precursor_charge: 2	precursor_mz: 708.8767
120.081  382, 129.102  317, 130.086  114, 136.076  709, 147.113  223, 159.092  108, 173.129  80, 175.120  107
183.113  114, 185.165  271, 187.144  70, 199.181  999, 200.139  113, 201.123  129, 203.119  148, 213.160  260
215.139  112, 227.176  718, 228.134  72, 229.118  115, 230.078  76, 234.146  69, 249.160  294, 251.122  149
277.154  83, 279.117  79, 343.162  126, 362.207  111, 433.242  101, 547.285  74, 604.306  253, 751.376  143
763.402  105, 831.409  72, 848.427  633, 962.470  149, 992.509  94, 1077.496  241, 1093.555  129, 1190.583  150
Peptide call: LLIDNPFGNASQK
Probability correct: 99%
Not ruled out: -
Mods: none
Formula: C63H101N17O20
Bond coverage: 10 of 12
Measured neutral mass: 1415.739 Da
Peaks accounted for: 120.081: immonium F, 129.102: y1-18, 130.086: y1-17, 147.113: y1, 199.181: a2, 201.123: internal-ID-28, 227.176: b2, 229.118: internal-ID, 230.078: internal-DN, 343.162: internal-IDN, 362.207: y3, 433.242: y4, 547.285: y5, 604.306: y6, 751.376: y7, 831.409: y8-17, 848.427: y8, 962.470: y9, 1077.496: y10, 1190.583: y11

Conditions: The proteins underwent trypsin digestion. Instrument: Q Exactive HF; fragmentation: HCD.